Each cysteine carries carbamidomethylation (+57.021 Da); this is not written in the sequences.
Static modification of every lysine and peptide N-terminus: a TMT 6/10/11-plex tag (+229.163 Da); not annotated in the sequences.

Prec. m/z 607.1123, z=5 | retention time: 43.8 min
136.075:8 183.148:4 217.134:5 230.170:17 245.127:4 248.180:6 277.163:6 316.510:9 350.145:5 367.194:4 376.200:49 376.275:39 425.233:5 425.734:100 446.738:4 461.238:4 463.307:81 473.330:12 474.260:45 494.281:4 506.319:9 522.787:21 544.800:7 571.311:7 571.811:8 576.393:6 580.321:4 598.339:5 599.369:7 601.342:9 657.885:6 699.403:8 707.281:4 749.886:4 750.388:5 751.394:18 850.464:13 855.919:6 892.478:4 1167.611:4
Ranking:
1) RSYDVPPPPMEPDHPFYSNISK (high)
Modifications: only the fixed ones
Chemical formula: C133[13C]8H209N31[15N]2O39S
Monoisotopic mass: 3030.5315 Da
Precursor mass error: -2.1 ppm
Bond coverage: 10 of 21
Fragment annotation: Imm-Y (136.08) | internal PF-CO (217.13) | cleaved tag (230.17) | internal PF (245.13) | internal PDH (350.15) | b4-H2O++ (367.19) | b4++ (376.20) | y1 (376.28) | b5++ (425.73) | y2 (463.31) | b6++ (474.26) | b7++ (522.79) | b8++ (571.31) | b8++ 13C (571.81) | y3 (576.39) | internal PMEPDH (707.28) | b11++ (749.89) | b11++ 13C (750.39) | b4 (751.39) | b5 (850.46) | b13++ (855.92) | y8-NH3 (1167.61)

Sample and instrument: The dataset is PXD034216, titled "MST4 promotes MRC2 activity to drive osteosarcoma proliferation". The sample derives from Homo sapiens. Sample details: strain: SaOS-2; material: osteosarcoma cells; tmt mix: MST4 overexpression and empty vector control, three replicates each. Proteolysis was carried out with trypsin. Spectra from Orbitrap Fusion, fragmentation method HCD.